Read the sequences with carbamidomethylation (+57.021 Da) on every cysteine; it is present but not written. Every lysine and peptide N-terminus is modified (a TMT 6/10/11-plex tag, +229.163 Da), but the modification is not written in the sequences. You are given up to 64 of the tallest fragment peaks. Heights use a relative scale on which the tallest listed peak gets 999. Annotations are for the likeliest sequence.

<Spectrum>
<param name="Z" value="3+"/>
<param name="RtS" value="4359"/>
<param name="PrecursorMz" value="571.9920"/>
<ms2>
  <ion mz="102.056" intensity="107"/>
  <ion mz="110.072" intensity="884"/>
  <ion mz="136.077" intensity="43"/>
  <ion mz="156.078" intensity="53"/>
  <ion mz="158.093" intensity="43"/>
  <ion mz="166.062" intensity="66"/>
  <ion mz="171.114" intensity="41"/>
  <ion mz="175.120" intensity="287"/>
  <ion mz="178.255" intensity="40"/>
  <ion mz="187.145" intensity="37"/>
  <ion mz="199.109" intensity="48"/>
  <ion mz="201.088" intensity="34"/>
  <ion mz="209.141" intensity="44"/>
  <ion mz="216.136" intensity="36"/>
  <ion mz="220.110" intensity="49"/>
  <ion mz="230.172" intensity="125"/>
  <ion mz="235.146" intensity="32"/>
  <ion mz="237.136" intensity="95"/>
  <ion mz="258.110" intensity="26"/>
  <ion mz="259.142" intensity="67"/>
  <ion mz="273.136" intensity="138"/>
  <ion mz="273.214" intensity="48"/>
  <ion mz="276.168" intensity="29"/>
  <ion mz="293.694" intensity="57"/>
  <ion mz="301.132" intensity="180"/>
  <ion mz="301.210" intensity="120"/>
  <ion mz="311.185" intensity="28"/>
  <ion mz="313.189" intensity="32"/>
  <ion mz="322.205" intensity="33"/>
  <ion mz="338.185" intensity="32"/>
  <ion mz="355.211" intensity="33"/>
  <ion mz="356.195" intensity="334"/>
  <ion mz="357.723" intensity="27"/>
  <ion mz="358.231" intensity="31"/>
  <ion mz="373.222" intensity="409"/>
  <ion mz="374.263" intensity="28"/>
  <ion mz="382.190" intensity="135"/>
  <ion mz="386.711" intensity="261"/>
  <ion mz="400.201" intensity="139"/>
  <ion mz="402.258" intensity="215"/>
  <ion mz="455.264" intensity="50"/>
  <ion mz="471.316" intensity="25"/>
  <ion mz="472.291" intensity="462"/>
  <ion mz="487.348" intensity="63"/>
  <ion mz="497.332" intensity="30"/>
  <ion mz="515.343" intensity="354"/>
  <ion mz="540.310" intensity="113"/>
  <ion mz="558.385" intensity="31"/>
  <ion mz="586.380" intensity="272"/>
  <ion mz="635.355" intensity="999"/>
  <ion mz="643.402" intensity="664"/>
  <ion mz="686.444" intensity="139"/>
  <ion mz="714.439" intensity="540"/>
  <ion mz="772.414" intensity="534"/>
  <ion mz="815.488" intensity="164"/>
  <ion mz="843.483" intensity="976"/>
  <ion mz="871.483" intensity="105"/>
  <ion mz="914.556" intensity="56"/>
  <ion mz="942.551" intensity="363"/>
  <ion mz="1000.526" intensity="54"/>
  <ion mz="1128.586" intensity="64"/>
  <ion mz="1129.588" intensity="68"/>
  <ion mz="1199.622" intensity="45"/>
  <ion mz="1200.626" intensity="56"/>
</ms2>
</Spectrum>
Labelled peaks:
mz,ion
175.120,y1
276.168,y2
373.222,y3
472.291,y4
635.355,y5
772.414,y6
386.711,y6 2+
871.483,y7
1000.526,y8
1128.586,y10
1199.622,y11
301.210,b1
402.258,b2
515.343,b3
586.380,b4
643.402,b5
714.439,b6
843.483,b7
942.551,b8
540.310,b9 2+
158.093,y1-NH3
259.142,y2-NH3
355.211,y3-H2O
356.195,y3-NH3
455.264,y4-NH3
497.332,b3-H2O
273.214,a1
374.263,a2
487.348,a3
558.385,a4
686.444,a6
815.488,a7
914.556,a8
171.114,int PT-CO
199.109,int PT
201.088,int AE
209.141,int VH-CO
237.136,int VH
258.110,int GAE
273.136,int HY-CO
301.132,int HY
313.189,int LAGA
400.201,int VHY
102.056,immonium E
110.072,immonium H
136.077,immonium Y
230.172,cleaved tag
1129.588,y10 iso1
1200.626,y11 iso1
Candidates:
* ATLAGAEVHYVPTR (confidence 99%)
Monoisotopic mass: 1712.9413 Da; Error: +7.5 ppm; Explained intensity: 94%; Backbone bonds with an ion: 13 of 13; Protein: Aminotransferase (Dhaf_2403, B8FTJ7); Neutral mass: 1712.954 Da; Peptide ends: one end was not made by the enzyme

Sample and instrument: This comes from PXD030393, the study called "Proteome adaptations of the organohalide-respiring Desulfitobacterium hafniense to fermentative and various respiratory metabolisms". This sample is of Desulfitobacterium hafniense DCB-2 origin. Proteolysis: trypsin. Instrument = Orbitrap Fusion Lumos; fragmentation = HCD.